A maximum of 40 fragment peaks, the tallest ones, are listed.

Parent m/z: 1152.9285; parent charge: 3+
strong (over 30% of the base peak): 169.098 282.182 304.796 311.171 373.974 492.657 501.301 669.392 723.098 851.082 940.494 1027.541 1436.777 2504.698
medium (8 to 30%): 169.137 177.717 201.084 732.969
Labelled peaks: y5 = 501.301, y7 = 669.392, y10 = 940.494, y11 = 1027.541, y16 = 1436.777, int. PA = 169.098, int. PAAA = 311.171
Proposed peptide: IWLSGYLSAQSVSAQEAAGTPAAAVSAEAPAPAVSK
Est. probability: 0.60
Next best: none
Neutral mass: 3455.764 Da

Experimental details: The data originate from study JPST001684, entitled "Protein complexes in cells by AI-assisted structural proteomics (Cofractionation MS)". The sample was sourced from Bacillus subtilis subsp. subtilis str. 168. Sample details: strain: 168. Digestion of the proteins employed trypsin. Recorded on Q Exactive.